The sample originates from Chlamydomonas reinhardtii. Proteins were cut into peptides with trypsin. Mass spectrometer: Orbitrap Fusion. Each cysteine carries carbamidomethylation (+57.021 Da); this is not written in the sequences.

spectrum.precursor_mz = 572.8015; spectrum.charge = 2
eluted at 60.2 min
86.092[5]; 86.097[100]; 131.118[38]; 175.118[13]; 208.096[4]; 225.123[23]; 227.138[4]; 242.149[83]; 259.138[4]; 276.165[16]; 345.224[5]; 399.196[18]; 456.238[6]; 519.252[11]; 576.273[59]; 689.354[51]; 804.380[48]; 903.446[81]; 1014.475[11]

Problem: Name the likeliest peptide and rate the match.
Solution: LQVDIGGGETR, near certain

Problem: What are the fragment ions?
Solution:
86.097 → imm L/I
242.149 → b_2
903.446 → y_9
576.273 → y_6
689.354 → y_7
804.380 → y_8
225.123 → b_2-NH3
276.165 → y_2
175.118 → y_1
1014.475 → y_10-NH3
519.252 → y_5
456.238 → b_4
259.138 → y_2-NH3

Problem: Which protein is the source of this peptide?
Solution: tRNA-binding domain-containing protein (CHLRE_07g326950v5, A0A2K3DJL0), residues 111 to 121.

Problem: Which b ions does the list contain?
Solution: b2 and b4.